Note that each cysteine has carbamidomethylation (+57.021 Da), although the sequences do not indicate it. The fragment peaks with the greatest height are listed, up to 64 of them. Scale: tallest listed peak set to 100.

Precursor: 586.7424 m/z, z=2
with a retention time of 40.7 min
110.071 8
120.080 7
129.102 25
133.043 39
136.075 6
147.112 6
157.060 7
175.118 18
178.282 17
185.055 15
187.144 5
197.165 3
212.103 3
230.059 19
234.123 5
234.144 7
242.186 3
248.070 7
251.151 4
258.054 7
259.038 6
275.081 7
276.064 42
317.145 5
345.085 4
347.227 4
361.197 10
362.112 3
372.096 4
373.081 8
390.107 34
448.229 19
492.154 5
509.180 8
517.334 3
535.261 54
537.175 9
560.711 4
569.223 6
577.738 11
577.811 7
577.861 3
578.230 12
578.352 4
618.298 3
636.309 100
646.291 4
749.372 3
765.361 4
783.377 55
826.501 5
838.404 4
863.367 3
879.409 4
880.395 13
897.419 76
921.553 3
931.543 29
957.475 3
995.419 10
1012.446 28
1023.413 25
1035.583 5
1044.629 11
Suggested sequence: CDNFTSSWR - 99%
PTMs: only the fixed ones
Monoisotopic mass: 1171.4717 Da
Error: -1.2 ppm
Cleavages seen: 8 of 8
From protein: Plectin (PLEC, Q15149)
Position in protein: 317-325
Taxon: Homo sapiens
Order not fixed by the main ion series: none
Interpreted peaks: y5 = 636.309, y7 = 897.419, y6 = 783.377, y4 = 535.261, b2 = 276.064, a1 = 133.043, b3 = 390.107, y8 = 1012.446, y3 = 448.229, y1 = 175.118, y7-NH3 = 880.395, precursor-NH3++ = 578.230, precursor-H2O++ = 577.738, y8-NH3 = 995.419, y2 = 361.197, b4 = 537.175, a4 = 509.180, b3-NH3 = 373.081, b2-H2O = 258.054, imm(F) = 120.080, a2 = 248.070, b3-H2O = 372.096, y6-H2O = 765.361, y7-H2O = 879.409, y5-H2O = 618.298, a3 = 362.112

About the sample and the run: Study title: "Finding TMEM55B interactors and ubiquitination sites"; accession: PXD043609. The sample under study is from Homo sapiens. Experimental condition: strain: U2OS; material: cells; genotype: overexpression of TMEM55B-GFP; extract: GFP immunoprecipitation, gel bands. Proteolysis was carried out with trypsin. Measured on Orbitrap Fusion Lumos (HCD).